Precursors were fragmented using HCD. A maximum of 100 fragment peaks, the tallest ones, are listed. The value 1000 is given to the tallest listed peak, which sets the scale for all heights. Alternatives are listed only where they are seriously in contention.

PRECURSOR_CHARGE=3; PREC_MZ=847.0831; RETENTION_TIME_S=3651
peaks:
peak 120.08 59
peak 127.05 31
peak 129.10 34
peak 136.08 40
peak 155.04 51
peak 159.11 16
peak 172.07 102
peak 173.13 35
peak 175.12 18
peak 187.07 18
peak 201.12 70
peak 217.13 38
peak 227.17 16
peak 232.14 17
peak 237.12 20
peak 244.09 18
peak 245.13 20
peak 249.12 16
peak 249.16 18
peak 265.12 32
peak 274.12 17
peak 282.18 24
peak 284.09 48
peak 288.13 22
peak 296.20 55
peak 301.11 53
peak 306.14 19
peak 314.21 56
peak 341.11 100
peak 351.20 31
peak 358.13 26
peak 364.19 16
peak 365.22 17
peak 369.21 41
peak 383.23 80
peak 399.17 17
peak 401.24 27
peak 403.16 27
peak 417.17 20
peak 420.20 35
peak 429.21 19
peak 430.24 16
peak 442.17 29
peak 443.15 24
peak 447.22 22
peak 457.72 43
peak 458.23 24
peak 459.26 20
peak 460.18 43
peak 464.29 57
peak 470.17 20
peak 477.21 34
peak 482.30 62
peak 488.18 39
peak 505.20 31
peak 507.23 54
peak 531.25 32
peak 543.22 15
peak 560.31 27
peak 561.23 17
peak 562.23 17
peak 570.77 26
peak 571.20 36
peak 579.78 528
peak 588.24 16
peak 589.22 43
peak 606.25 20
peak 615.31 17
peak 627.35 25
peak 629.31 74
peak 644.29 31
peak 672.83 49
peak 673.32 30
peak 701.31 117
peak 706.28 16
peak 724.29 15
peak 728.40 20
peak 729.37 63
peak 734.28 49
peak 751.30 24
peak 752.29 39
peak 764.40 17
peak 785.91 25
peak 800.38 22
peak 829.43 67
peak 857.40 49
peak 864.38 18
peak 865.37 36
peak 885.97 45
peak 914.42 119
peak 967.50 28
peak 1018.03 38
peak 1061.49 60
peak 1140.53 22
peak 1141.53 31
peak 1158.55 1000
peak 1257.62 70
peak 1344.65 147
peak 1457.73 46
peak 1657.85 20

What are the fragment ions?
y1 (175.12), y2 (232.14), y4 (420.20), y5 (507.23), y6 (644.29), y7 (701.31), y8 (800.38), y9 (857.40), y9 2+ (429.21), y10 (914.42), y10 2+ (457.72), y11 (1061.49), y11 2+ (531.25), y12 (1158.55), y12 2+ (579.78), y13 (1257.62), y13 2+ (629.31), y14 (1344.65), y14 2+ (672.83), y15 (1457.73), y15 2+ (729.37), y16 2+ (785.91), y17 (1657.85), y17 2+ (829.43), y18 2+ (885.97), y19 2+ (967.50), y20 2+ (1018.03), b2 (172.07), b3 (301.11), b4 (358.13), b5 (505.20), b6 (606.25), y12-H2O (1140.53), y12-NH3 (1141.53), y12-H2O 2+ (570.77), b2-NH3 (155.04), b3-NH3 (284.09), b4-NH3 (341.11), b5-NH3 (488.18), b6-H2O (588.24), b6-NH3 (589.22), b7-H2O (751.30), b7-NH3 (752.29), b8-H2O (864.38), b8-NH3 (865.37), a5 (477.21), int IS-CO (173.13), int EG (187.07), int IS (201.12), int PF-CO (217.13), int LL (227.17), int TY-CO (237.12), int NE (244.09), int PF (245.13), int FT (249.12), int TY (265.12), int GFT-H2O (288.13), int ISL-H2O (296.20), int GFT (306.14), int ISL (314.21), int YIS (364.19), int SLLS (401.24), immonium F (120.08), immonium Y (136.08)

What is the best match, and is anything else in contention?
GNEGFTYISLLSVPFGGVGHSGMGR
Chance of being right: 99%

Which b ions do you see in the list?
b2, b3, b4, b5 and b6.

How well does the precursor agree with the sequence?
Expected m/z 847.0848; deviation -2.0 ppm.

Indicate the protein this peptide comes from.
Aldehyde dehydrogenase family 3 member B2 (ALDH3B2, P48448), residues 307 to 331.

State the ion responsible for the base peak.
Peak at m/z 1158.55, assigned y12: the last 12 residues (PFGGVGHSGMGR), charge 1+.